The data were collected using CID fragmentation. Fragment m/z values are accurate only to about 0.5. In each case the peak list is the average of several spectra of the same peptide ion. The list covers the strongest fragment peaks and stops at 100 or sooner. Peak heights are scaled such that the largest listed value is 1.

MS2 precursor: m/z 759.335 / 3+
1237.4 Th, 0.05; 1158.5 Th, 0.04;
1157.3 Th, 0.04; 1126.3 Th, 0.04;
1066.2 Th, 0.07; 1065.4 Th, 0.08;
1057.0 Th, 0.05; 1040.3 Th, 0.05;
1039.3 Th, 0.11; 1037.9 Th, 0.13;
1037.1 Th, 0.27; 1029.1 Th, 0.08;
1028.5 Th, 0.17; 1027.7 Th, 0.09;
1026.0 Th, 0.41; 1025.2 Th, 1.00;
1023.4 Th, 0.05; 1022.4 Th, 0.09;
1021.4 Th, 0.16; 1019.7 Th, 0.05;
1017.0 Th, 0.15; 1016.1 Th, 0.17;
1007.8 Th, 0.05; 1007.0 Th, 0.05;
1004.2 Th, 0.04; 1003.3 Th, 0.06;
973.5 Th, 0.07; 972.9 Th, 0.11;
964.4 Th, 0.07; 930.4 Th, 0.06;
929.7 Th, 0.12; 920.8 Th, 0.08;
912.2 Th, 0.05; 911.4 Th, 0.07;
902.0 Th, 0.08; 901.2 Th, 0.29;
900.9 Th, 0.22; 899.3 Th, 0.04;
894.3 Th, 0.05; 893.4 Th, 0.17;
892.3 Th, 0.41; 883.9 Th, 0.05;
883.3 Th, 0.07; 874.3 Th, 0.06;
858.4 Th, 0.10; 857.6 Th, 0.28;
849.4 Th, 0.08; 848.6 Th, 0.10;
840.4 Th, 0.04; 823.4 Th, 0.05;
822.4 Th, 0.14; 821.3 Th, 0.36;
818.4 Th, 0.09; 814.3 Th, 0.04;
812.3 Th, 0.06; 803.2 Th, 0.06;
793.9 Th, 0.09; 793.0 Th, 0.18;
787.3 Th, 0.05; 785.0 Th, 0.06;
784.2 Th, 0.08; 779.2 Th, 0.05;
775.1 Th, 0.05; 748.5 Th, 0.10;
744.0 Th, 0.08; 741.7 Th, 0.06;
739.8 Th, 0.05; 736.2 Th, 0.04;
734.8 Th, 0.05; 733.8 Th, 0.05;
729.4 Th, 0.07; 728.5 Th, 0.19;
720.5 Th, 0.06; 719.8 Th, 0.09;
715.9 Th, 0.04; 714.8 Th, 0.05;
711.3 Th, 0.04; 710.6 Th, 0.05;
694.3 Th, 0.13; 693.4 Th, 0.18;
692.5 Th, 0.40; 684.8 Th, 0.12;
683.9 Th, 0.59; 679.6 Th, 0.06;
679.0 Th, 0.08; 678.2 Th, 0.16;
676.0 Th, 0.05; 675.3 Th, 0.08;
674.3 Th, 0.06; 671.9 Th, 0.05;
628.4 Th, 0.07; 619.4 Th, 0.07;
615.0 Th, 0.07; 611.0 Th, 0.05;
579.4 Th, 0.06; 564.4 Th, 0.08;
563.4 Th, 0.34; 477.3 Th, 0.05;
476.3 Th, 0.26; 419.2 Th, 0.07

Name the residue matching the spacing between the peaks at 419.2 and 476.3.
Gap of 57.1 observed, consistent with residue mass 57.0 for glycine (G).

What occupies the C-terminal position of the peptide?
K, that is, lysine.

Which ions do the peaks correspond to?
- y4, 419.2
- y5 +G, 476.3
- y6 +S, 563.4
- y7 +E, 692.5
- y8 +E, 821.3
- y9 +A, 892.3
- y10 +E, 1021.4
- y20 2+, 1025.2
- b8, 911.4
- b10 +GA, 1039.3
- b14 2+, 728.5
- b15 2+ +E, 793.0
- b16 2+ +E, 857.6
- b17 2+ +S, 901.2
- b18 2+ +G, 929.7
- b19 2+ +S, 972.9
- b20 2+ +Q, 1037.1
- y7-NH3, 675.3
- y20-H2O 2+, 1016.1
- b16-H2O 2+, 848.6
- y5 13C, 477.3
- y6 13C, 564.4
- y7 13C, 693.4
- y8 13C, 822.4
- y10 13C, 1022.4
- b10 13C, 1040.3

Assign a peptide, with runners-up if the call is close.
1. LNPNKDNDGASEEAEESGSQGK: very high, 99%

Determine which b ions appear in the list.
b8, b10, b14, b15, b16, b17, b18, b19 and b20.

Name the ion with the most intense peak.
m/z 1025.2, ion y20 2+, the last 20 residues (PNKDNDGASEEAEESGSQGK), charge 2+.